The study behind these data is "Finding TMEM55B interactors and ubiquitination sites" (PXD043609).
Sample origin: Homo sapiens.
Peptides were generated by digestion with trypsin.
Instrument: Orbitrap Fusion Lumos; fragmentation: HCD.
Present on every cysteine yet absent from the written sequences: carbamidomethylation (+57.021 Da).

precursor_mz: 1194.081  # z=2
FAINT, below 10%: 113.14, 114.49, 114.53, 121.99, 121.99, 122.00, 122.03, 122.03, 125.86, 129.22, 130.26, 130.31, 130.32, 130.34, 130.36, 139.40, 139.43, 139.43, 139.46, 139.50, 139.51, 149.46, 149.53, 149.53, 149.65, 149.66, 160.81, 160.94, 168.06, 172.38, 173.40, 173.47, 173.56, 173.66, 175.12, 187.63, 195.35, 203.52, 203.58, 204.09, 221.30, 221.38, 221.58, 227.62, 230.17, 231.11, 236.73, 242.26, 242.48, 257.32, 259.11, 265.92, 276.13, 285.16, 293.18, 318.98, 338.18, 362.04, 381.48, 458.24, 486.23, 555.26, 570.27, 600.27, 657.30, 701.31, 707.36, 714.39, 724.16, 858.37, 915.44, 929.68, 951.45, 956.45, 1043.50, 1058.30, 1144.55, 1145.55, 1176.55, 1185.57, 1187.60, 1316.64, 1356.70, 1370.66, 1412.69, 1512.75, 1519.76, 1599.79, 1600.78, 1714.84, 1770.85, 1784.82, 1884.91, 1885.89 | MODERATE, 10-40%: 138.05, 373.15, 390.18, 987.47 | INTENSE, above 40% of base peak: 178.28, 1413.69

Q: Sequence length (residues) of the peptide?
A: 21 amino acid residues.

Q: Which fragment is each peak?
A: y1 175.12, y2 338.18, y4 570.27, y5 701.31, y7 915.44, y8 1043.50, y9 1144.55, y11 1316.64, y12 1413.69, y13 1512.75, y14 1599.79, y16 1770.85, y17 1884.91, b2 276.13, b3 390.18, b2-NH3 259.11, b3-NH3 373.15, b4-NH3 486.23, b5-NH3 600.27, b6-NH3 657.30, b8-NH3 858.37, b9-H2O 956.45, precursor-NH3(2+) 1185.57, LNG internal 285.16, y9 M+1 1145.55, y14 M+1 1600.78

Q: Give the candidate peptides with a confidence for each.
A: QFNLNGNSVPTATQTLMTMYR [confident]

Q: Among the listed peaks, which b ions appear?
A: b2 and b3.